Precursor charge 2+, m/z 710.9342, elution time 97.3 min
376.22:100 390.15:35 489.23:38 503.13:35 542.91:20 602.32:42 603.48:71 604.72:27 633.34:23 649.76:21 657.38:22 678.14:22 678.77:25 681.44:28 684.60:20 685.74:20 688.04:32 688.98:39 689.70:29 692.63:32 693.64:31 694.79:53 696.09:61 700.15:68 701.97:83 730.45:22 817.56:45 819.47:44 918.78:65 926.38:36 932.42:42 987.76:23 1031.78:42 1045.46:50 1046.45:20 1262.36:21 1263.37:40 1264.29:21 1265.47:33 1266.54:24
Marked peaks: 376.22 y1 +K[TMT6plex]; 489.23 y2 +I; 602.32 y3 +L; 730.45 y4 +Q; 817.56 y5 +S; 918.78 y6 +T; 1031.78 y7 +I; 390.15 b1 +[TMT6plex]-C[Carbamidomethyl]; 503.13 b2 +I; 819.47 b5 +TSQ; 932.42 b6 +L; 1045.46 b7 +I; 701.97 precursor-H2O(2+); 1046.45 b7 isotope
Proposed peptide: [TMT6plex]-C[Carbamidomethyl]ITSQLIK[TMT6plex] (prob. 99%)
Modifications: a TMT 6/10/11-plex tag on the N-terminus, carbamidomethylation on C1 and a TMT 6/10/11-plex tag on K8
Elemental formula: C57[13C]8H115N13[15N]2O17S
Monoisotopic mass: 1419.8525 Da
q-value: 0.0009
Order not fixed by the main ion series: none

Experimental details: The study covers Homo sapiens and Mus musculus. Experimental condition: material: hippocampus; tmt channels: Ubqln2 knockout and wild type littermates mixed; method: TMT10-plex SPS-MS3, Orbitrap Fusion; fraction: 4. Proteins were digested with trypsin. Frag. method: CID. Fragment masses are of low resolution, good to about 0.5 m/z.